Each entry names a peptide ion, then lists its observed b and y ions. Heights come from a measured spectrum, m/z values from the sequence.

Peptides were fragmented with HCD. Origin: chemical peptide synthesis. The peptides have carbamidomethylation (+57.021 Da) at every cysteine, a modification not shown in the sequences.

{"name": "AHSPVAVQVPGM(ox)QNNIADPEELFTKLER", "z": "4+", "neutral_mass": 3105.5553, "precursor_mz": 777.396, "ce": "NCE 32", "MZ": [175.12, 209.10, 282.15, 296.14, 304.16, 323.70, 331.68, 395.71, 397.23, 417.25, 445.25, 453.77, 492.26, 518.30, 545.34, 563.29, 582.82, 631.34, 646.39, 662.36, 688.67, 688.86, 707.68, 724.38, 740.03, 773.05, 780.92, 790.42, 793.46, 830.42, 837.94, 889.49, 894.96, 905.47, 906.54, 958.99, 1032.51, 1035.58, 1043.56, 1061.02, 1101.02, 1109.54, 1159.08, 1164.63, 1261.68, 1376.71, 1447.74, 1449.74, 1560.83, 1788.91], "abundance": [0.160, 0.210, 0.060, 0.270, 0.070, 0.020, 0.310, 0.160, 0.080, 0.150, 0.050, 0.080, 0.190, 0.100, 0.070, 0.760, 0.020, 0.990, 0.280, 0.580, 0.020, 0.150, 0.020, 0.290, 0.860, 0.060, 0.110, 1.000, 0.370, 0.010, 0.070, 0.610, 0.090, 0.020, 0.200, 0.070, 0.030, 0.160, 0.020, 0.080, 0.110, 0.590, 0.030, 0.060, 0.750, 0.150, 0.210, 0.070, 0.040, 0.010], "ann": ["y1+", "b2+", "b6++", "b3+", "y2+", "y5++", "b7++", "b8++", "y6++", "y3+", "b9++", "y7++", "b5+", "y8++", "y4+", "b6+", "y9++", "y10++", "y5+", "b7+", "y17+++", "y11++", "y18+++", "y12++", "y19+++", "y20+++", "y13++", "b8+", "y6+", "b16++", "y14++", "b9+", "y15++", "y24+++", "y7+", "y16++", "y17++", "y8+", "b11+", "y18++", "b21++", "y19++", "y20++", "y9+", "y10+", "y11+", "y12+", "y26++", "y13+", "y15+"]}

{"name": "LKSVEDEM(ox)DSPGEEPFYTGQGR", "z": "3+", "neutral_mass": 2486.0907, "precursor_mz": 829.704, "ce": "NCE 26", "MZ": [175.12, 232.14, 242.19, 360.20, 414.70, 417.22, 428.29, 463.23, 518.27, 527.75, 532.23, 557.33, 575.75, 624.28, 652.79, 669.31, 672.36, 681.33, 712.83, 717.31, 781.83, 801.40, 828.40, 903.89, 925.45, 948.43, 1054.50, 1063.46, 1064.46, 1150.49, 1183.54, 1240.56, 1304.57, 1337.61, 1433.61, 1562.65], "abundance": [0.010, 0.040, 0.060, 0.020, 0.020, 0.170, 0.020, 0.660, 0.260, 0.030, 0.020, 0.050, 0.040, 0.010, 0.020, 0.360, 0.050, 0.310, 0.030, 0.080, 0.120, 0.040, 0.150, 0.010, 1.000, 0.030, 0.150, 0.060, 0.040, 0.230, 0.030, 0.060, 0.020, 0.080, 0.050, 0.140], "ann": ["y1+", "y2+", "b2+", "y3+", "y7++", "y4+", "b4+", "y8++", "y5+", "y9++", "b9++", "b5+", "b10++", "b11++", "b12++", "y12++", "b6+", "y6+", "y13++", "b13++", "b14++", "b7+", "y7+", "b16++", "y8+", "b8+", "y9+", "b9+", "b19++", "b10+", "y10+", "y11+", "b12+", "y12+", "b13+", "b14+"]}

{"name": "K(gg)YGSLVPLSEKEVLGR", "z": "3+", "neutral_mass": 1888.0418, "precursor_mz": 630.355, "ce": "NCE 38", "MZ": [136.07, 175.12, 232.14, 345.22, 351.22, 406.21, 444.29, 459.26, 463.23, 515.80, 550.26, 564.32, 573.34, 613.86, 663.35, 701.43, 742.43, 762.41, 830.47, 917.51, 1030.59, 1127.64, 1226.71], "abundance": [0.060, 0.070, 0.070, 0.060, 0.030, 0.060, 0.180, 0.100, 0.040, 0.060, 0.040, 0.360, 0.280, 0.040, 0.140, 0.220, 0.020, 0.170, 0.140, 0.540, 0.160, 1.000, 0.050], "ann": ["immonium Y", "y1+", "y2+", "y3+", "y6++", "b2+", "y4+", "y8++", "b3+", "y9++", "b4+", "y10++", "y5+", "y11++", "b5+", "y6+", "y14++", "b6+", "y7+", "y8+", "y9+", "y10+", "y11+"]}

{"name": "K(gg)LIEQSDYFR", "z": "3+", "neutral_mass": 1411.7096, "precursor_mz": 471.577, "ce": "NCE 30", "MZ": [175.12, 235.16, 243.13, 299.68, 322.19, 344.16, 356.23, 363.71, 469.31, 485.25, 598.36, 600.28, 687.31, 726.41, 813.45, 815.37, 944.41], "abundance": [0.250, 0.010, 0.130, 0.040, 0.430, 0.020, 0.500, 0.030, 0.640, 0.940, 0.420, 0.720, 1.000, 0.130, 0.030, 0.200, 0.110], "ann": ["y1+", "b3++", "y3++", "b4++", "y2+", "y5++", "b2+", "b5++", "b3+", "y3+", "b4+", "y4+", "y5+", "b5+", "b6+", "y6+", "y7+"]}

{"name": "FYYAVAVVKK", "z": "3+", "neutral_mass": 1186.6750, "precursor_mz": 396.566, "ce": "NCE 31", "MZ": [147.11, 237.18, 272.69, 275.21, 311.14, 322.23, 357.75, 374.28, 439.28, 473.34, 474.20, 520.81, 544.38, 545.24, 643.45, 714.49, 877.55], "abundance": [0.380, 0.070, 0.080, 0.620, 0.500, 0.060, 0.090, 0.620, 0.200, 0.500, 0.380, 0.030, 1.000, 0.180, 0.720, 0.810, 0.110], "ann": ["y1+", "y4++", "y5++", "y2+", "b2+", "y6++", "y7++", "y3+", "y8++", "y4+", "b3+", "y9++", "y5+", "b4+", "y6+", "y7+", "y8+"]}

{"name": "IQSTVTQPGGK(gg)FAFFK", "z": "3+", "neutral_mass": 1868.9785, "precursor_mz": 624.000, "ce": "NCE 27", "MZ": [147.11, 242.15, 294.18, 329.18, 430.23, 441.25, 479.76, 512.29, 529.30, 556.80, 620.83, 630.35, 659.36, 671.35, 720.89, 758.40, 771.41, 814.93, 862.44, 878.95, 901.49, 958.51, 1015.54, 1112.59, 1240.65, 1341.69, 1440.76], "abundance": [0.050, 0.380, 0.070, 0.080, 0.030, 0.050, 0.010, 0.040, 0.050, 0.690, 0.030, 0.010, 0.070, 0.130, 0.080, 0.040, 0.070, 0.440, 0.010, 0.070, 0.020, 0.050, 0.090, 1.000, 0.050, 0.070, 0.010], "ann": ["y1+", "b2+", "y2+", "b3+", "b4+", "y3+", "y7++", "y4+", "b5+", "y9++", "y10++", "b6+", "y5+", "y11++", "y12++", "b7+", "y13++", "y14++", "b15++", "y15++", "y6+", "y7+", "y8+", "y9+", "y10+", "y11+", "y12+"]}

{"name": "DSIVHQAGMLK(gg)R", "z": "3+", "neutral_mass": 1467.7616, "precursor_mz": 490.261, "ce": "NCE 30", "MZ": [175.12, 203.07, 265.67, 316.15, 331.19, 340.67, 359.71, 415.22, 417.26, 459.25, 527.78, 530.34, 552.28, 577.32, 633.86, 661.38, 677.37, 680.34, 718.40, 751.37, 789.44, 808.39, 917.50, 939.44, 1054.56], "abundance": [0.170, 0.280, 0.060, 0.070, 0.070, 0.020, 0.020, 0.010, 0.400, 0.040, 1.000, 0.550, 0.060, 0.710, 0.510, 0.240, 0.140, 0.090, 0.480, 0.050, 0.410, 0.200, 0.470, 0.050, 0.050], "ann": ["y1+", "b2+", "y3++", "b3+", "y4++", "b6++", "y5++", "b4+", "y2+", "y7++", "y8++", "y3+", "b5+", "y9++", "y10++", "y4+", "y11++", "b6+", "y5+", "b7+", "y6+", "b8+", "y7+", "b9+", "y8+"]}

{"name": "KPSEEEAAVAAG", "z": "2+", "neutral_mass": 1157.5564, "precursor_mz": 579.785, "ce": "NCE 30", "MZ": [147.08, 218.11, 226.15, 313.19, 317.18, 386.18, 421.70, 442.23, 471.23, 506.75, 571.27, 700.31, 771.35, 842.39, 941.46, 1012.49], "abundance": [0.510, 0.220, 0.020, 0.020, 0.030, 0.100, 0.360, 0.030, 0.370, 0.140, 0.030, 0.040, 0.170, 1.000, 0.720, 0.420], "ann": ["y2+", "y3+", "b2+", "b3+", "y4+", "b7++", "b8++", "b4+", "b9++", "b10++", "b5+", "b6+", "b7+", "b8+", "b9+", "b10+"]}

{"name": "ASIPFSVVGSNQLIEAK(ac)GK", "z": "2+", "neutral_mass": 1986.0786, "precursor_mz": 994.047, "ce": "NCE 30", "MZ": [147.11, 159.08, 204.13, 272.16, 369.21, 374.24, 445.28, 516.28, 574.32, 603.31, 643.36, 687.40, 702.38, 800.49, 858.47, 915.01, 928.55, 1042.59, 1129.62, 1186.64, 1285.71, 1384.78, 1471.81, 1618.88, 1715.93], "abundance": [0.050, 0.010, 0.300, 0.030, 0.040, 0.300, 0.380, 0.010, 0.530, 0.010, 0.040, 0.250, 0.030, 0.150, 0.460, 0.030, 0.080, 0.140, 0.200, 1.000, 0.690, 0.150, 0.160, 0.050, 0.070], "ann": ["y1+", "b2+", "y2+", "b3+", "b4+", "y3+", "y4+", "b5+", "y5+", "b6+", "y12++", "y6+", "b7+", "y7+", "b9+", "y17++", "y8+", "y9+", "y10+", "y11+", "y12+", "y13+", "y14+", "y15+", "y16+"]}

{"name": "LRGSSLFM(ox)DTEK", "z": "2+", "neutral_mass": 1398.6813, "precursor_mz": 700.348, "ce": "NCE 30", "MZ": [147.11, 270.19, 276.16, 377.20, 381.22, 414.25, 454.74, 492.23, 501.28, 512.25, 562.77, 614.36, 627.30, 639.27, 761.43, 786.33, 899.42, 908.47, 986.45, 1023.49, 1124.54, 1130.50, 1253.58], "abundance": [0.900, 0.190, 0.440, 1.000, 0.040, 0.040, 0.090, 0.330, 0.110, 0.110, 0.280, 0.600, 0.030, 0.180, 0.760, 0.130, 0.050, 0.330, 0.040, 0.760, 0.280, 0.210, 0.570], "ann": ["y1+", "b2+", "y2+", "y3+", "b7++", "b4+", "b8++", "y4+", "b5+", "b9++", "b10++", "b6+", "b11++", "y5+", "b7+", "y6+", "y7+", "b8+", "y8+", "b9+", "b10+", "y10+", "b11+"]}

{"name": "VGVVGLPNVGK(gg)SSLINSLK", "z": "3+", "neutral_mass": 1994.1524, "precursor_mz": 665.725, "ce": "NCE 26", "MZ": [147.11, 157.10, 256.17, 260.20, 347.23, 355.23, 412.26, 461.27, 525.34, 552.32, 574.36, 580.84, 630.37, 687.44, 735.92, 774.47, 792.46, 820.97, 835.50, 861.50, 870.50, 920.04, 948.55, 1103.64, 1160.66, 1259.73, 1470.83], "abundance": [0.040, 0.050, 0.310, 0.020, 0.020, 0.090, 0.030, 0.050, 0.070, 0.030, 0.060, 0.050, 0.020, 0.030, 1.000, 0.060, 0.140, 0.790, 0.020, 0.120, 0.670, 0.070, 0.200, 0.020, 0.080, 0.020, 0.030], "ann": ["y1+", "b2+", "b3+", "y2+", "y3+", "b4+", "b5+", "y4+", "b6+", "y9++", "y5+", "y10++", "y11++", "y6+", "y13++", "y7+", "y14++", "y15++", "b9+", "y8+", "y16++", "y17++", "y18++", "y9+", "y10+", "y11+", "y13+"]}

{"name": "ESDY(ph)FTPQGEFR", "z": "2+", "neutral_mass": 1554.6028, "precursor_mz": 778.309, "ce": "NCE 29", "MZ": [175.12, 322.19, 332.11, 367.19, 451.23, 508.25, 575.14, 636.31, 722.21, 733.36, 823.25, 834.41, 981.48, 1224.51, 1339.54], "abundance": [0.030, 0.070, 0.020, 0.020, 0.010, 0.110, 0.050, 0.040, 0.020, 1.000, 0.030, 0.290, 0.180, 0.040, 0.020], "ann": ["y1+", "y2+", "b3+", "y6++", "y3+", "y4+", "b4+", "y5+", "b5+", "y6+", "b6+", "y7+", "y8+", "y9+", "y10+"]}

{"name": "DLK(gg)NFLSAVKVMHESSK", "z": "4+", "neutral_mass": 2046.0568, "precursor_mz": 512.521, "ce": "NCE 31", "MZ": [147.11, 229.12, 234.14, 294.14, 321.18, 348.86, 366.69, 372.53, 401.54, 439.24, 450.22, 471.26, 473.24, 488.26, 522.78, 558.30, 585.30, 587.28, 601.81, 606.99, 658.36, 718.32, 731.89, 732.37, 788.91, 817.39, 845.45, 945.48, 1044.55], "abundance": [0.050, 0.060, 0.020, 0.010, 0.050, 0.010, 0.020, 0.020, 0.070, 0.030, 0.060, 0.070, 0.130, 0.010, 0.130, 0.130, 0.040, 0.070, 1.000, 0.100, 0.210, 0.100, 0.060, 0.180, 0.030, 0.140, 0.010, 0.080, 0.010], "ann": ["y1+", "b2+", "y2+", "y5++", "y3+", "y9+++", "b5++", "y10+++", "y11+++", "y12+++", "y4+", "b3+", "y8++", "y13+++", "y9++", "y10++", "b4+", "y5+", "y11++", "y15+++", "y12++", "y6+", "y13++", "b5+", "y14++", "y7+", "b6+", "y8+", "y9+"]}